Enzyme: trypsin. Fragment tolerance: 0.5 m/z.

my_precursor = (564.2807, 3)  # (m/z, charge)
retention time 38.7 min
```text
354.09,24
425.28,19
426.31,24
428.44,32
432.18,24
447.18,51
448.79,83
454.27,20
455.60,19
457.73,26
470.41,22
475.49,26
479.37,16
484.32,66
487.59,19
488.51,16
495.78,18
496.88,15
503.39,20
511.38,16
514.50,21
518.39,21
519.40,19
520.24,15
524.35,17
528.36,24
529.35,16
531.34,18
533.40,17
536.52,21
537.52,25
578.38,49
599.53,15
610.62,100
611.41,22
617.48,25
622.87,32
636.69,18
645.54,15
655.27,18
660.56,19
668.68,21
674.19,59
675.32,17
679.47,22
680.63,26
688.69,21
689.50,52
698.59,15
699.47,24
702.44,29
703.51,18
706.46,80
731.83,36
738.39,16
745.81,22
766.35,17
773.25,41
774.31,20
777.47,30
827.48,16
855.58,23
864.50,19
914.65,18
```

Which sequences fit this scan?
MPQLTQQSAQMTQAK
Certainty: high

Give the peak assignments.
y4 (447.18); b8-18(2+) (448.79); b4 (470.41); b9-18(2+) (484.32); y5 (578.38); b11(2+) (622.87); b6 (699.47); y6 (706.46); y13(2+) (731.83); b14(2+) (773.25); y7 (777.47); b7 (827.48); y8 (864.50)

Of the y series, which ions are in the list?
y4, y5, y6, y7, y8 and y13.